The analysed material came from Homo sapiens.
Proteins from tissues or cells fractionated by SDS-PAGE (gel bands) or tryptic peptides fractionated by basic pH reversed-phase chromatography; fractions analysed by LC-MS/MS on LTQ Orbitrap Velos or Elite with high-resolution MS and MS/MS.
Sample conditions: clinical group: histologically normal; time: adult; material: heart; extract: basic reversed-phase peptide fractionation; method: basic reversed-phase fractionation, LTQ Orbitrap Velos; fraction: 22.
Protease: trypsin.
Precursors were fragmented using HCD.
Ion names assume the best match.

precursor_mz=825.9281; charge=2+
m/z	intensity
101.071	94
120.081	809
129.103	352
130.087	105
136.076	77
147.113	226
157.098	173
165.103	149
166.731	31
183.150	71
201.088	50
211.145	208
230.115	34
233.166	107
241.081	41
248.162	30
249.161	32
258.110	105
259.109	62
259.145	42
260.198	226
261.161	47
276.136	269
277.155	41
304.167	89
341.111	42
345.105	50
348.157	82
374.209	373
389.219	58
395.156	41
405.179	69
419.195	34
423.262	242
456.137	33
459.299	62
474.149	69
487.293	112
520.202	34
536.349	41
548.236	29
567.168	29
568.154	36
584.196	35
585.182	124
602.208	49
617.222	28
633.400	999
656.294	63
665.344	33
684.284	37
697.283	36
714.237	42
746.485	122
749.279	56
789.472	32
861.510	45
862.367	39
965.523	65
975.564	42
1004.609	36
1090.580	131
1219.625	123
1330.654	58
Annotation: 147.113 is y1, 260.198 is y2, 423.262 is y3, 536.349 is y4, 633.400 is y5, 746.485 is y6, 861.510 is y7, 975.564 is y8, 1090.580 is y9, 1219.625 is y10, 157.098 is b1, 304.167 is b2, 130.087 is y1-NH3, 1330.654 is y11-NH3, 665.344 is y11-H2O 2+, 129.103 is a1, 183.150 is int. IP-CO, 211.145 is int. IP, 230.115 is int. QE-CO, 249.161 is int. LY-CO, 258.110 is int. QE, 276.136 is int. FQ, 277.155 is int. LY, 345.105 is int. DND, 374.209 is int. PLY, 405.179 is int. FQE, 474.149 is int. EDND, 487.293 is int. IPLY, 101.071 is Imm-Q, 120.081 is Imm-F, 136.076 is Imm-Y
Best match: [+43.0058]-LFQEDNDIPLYLK
Reliability: 0.99
Elemental formula: C76H115N17O24 | Monoisotopic mass: 1649.8301 Da | Precursor mass error: +7.0 ppm | Share of listed intensity explained: 76% | Backbone bonds with an ion: 12 of 12 | From protein: Cytochrome c oxidase subunit 7A1, mitochondrial (COX7A1, P24310) | Species: Homo sapiens | Residues whose order the peaks leave open: none